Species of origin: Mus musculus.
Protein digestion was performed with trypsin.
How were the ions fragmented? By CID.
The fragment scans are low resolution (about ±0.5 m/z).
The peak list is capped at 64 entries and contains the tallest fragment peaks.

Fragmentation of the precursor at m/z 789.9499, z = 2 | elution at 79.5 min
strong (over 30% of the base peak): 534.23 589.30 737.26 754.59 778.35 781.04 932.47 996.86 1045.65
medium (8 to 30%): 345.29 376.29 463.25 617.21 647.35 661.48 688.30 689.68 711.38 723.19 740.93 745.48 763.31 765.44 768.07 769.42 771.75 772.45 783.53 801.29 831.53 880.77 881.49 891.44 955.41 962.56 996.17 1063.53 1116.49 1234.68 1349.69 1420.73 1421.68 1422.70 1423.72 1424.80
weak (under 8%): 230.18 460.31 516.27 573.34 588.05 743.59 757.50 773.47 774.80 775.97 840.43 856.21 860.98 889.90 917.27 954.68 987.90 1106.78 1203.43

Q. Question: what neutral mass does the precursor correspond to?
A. The m/z less the proton mass (1.00728), all multiplied by 2, is 1577.885 Da.

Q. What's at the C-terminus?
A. Lysine (K).

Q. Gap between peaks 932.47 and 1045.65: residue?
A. The spacing comes out at 113.18. That corresponds to leucine or isoleucine (L/I), residue mass 113.08.

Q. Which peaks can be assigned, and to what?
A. 376.29 -> y(1) +K[TMT6plex] | 463.25 -> y(2) +S | 534.23 -> y(3) +A | 647.35 -> y(4) +I | 778.35 -> y(5) +M | 891.44 -> y(6) +L | 962.56 -> y(7) +A | 1063.53 -> y(8) +T | 1234.68 -> y(10) +GN | 345.29 -> b(1) +[TMT6plex]-D | 617.21 -> b(4) +GNT | 688.30 -> b(5) +A | 801.29 -> b(6) +L | 932.47 -> b(7) +M | 1045.65 -> b(8) +I | 1116.49 -> b(9) +A | 1203.43 -> b(10) +S | 589.30 -> y(9)++ or a(4) | 781.04 -> precursor-H2O++

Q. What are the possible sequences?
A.
1. [TMT6plex]-DGNTALMIASK[TMT6plex]	0.99

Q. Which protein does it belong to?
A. Kinase D-interacting substrate of 220 kDa (Kidins220, E9Q9B7), residues 235 to 245; number of other genes with the same peptide: 1.

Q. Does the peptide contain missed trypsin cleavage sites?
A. No missed sites.

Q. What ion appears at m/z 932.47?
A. The peak at m/z 932.47 is the ion b(7), which here means the first 7 residues (DGNTALM), charge 1+.

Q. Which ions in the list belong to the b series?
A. b1, b4, b5, b6, b7, b8, b9 and b10.